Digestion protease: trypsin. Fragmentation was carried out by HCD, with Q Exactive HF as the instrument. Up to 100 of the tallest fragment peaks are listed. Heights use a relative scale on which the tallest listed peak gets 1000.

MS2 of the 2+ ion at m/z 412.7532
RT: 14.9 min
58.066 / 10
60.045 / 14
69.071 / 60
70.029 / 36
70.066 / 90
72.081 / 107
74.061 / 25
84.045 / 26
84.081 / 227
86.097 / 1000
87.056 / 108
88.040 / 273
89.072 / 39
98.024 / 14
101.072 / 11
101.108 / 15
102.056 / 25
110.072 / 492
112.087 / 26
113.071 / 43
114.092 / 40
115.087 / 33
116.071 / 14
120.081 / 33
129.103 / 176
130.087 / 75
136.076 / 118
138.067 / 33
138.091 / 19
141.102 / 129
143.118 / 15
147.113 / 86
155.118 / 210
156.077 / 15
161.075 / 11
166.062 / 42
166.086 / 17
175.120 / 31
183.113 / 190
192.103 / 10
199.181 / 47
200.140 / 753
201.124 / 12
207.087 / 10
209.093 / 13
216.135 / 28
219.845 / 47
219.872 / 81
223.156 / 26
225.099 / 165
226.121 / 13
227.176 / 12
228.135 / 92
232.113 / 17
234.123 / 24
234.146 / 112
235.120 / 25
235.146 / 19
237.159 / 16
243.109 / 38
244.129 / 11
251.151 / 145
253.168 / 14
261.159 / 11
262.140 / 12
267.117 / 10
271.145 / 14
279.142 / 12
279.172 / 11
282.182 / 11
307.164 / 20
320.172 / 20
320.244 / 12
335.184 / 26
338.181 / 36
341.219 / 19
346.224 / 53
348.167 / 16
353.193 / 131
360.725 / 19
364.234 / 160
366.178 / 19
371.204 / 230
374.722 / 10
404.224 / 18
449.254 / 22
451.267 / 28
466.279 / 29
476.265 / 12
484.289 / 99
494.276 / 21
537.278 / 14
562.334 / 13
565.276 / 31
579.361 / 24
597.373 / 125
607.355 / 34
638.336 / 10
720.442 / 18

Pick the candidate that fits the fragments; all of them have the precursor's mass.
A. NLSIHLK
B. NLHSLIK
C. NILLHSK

Answer: C

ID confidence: 95%
Peak identities:
60.045: Imm-S
84.081: Imm-K-NH3
86.097: Imm-L/I
87.056: a1
101.108: Imm-K
110.072: Imm-H
129.103: y1-H2O
130.087: y1-NH3
147.113: y1
199.181: IL-CO internal
200.140: a2
207.087: HS-H2O internal
216.135: y2-H2O
223.156: LH-CO internal
225.099: HS internal
227.176: IL internal
228.135: b2
234.146: y2
235.146: y2 13C
251.151: LH internal
320.172: LHS-H2O internal
338.181: LHS internal
341.219: b3
353.193: y3-H2O
364.234: LLH internal
371.204: y3
451.267: LLHS internal
466.279: y4-H2O
484.289: y4
579.361: y5-H2O
597.373: y5